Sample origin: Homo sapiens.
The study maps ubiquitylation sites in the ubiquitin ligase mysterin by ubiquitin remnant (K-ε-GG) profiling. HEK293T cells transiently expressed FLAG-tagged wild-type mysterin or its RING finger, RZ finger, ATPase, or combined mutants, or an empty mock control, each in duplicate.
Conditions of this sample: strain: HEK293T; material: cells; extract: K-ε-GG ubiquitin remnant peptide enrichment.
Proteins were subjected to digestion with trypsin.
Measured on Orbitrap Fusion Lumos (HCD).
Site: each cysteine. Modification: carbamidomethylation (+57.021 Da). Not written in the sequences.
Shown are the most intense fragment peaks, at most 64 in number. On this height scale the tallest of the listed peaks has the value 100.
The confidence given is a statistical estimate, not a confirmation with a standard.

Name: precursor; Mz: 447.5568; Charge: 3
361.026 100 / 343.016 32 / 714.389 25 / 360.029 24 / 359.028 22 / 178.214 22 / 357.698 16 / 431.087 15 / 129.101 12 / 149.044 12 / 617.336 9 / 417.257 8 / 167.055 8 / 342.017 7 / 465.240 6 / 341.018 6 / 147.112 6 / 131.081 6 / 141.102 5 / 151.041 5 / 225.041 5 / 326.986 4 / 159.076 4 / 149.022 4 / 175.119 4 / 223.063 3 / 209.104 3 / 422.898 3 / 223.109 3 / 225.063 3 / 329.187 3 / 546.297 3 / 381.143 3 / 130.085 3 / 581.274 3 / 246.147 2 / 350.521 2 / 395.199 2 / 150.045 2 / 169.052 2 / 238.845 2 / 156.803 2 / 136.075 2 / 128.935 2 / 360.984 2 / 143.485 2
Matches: {"SAQDGPAPAEK[+114.0429]R": "99%"}
PTMs: a diglycine remnant of ubiquitin on K11
Elemental formula: C54H89N19O21
Intensity explained: 18%
Bond coverage: 6 of 11
Protein match: Zinc phosphodiesterase ELAC protein 2 (ELAC2, Q9BQ52)
Neutral mass: 1339.649 Da
Order not fixed by the main ion series: S1-A2, Q3-A7
What each peak is:
175.119	y1
417.257	y2
546.297	y3
617.336	y4
714.389	y5
357.698	y5++
159.076	b2
131.081	a2